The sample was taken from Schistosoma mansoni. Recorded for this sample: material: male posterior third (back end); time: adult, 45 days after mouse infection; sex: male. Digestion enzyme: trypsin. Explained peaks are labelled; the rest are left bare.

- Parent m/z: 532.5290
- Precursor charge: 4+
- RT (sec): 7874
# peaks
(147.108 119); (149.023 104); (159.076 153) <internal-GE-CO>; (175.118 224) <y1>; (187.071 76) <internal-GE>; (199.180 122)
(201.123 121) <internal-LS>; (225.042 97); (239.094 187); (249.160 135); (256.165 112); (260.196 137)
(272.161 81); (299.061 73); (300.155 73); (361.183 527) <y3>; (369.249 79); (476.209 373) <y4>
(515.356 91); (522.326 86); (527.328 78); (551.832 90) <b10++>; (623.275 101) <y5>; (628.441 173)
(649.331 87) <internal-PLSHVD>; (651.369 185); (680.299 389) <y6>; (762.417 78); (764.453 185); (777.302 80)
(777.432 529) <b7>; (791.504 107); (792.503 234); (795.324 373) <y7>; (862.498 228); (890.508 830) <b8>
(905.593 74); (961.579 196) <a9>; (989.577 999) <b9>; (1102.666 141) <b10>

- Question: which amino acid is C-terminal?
  Arginine (R)

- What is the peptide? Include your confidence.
  1. KPLSHVDLVIMVDGFDGER (0.99)

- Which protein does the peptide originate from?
  serine--tRNA ligase (G4VIZ9), residues 167 to 185.

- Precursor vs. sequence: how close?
  m/z calculated: 532.5280. Resulting error: +1.8 ppm.

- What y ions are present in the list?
  y1, y3, y4, y5, y6 and y7.

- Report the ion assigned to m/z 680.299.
  m/z 680.299, ion y6, the last 6 residues (GFDGER), charge 1+.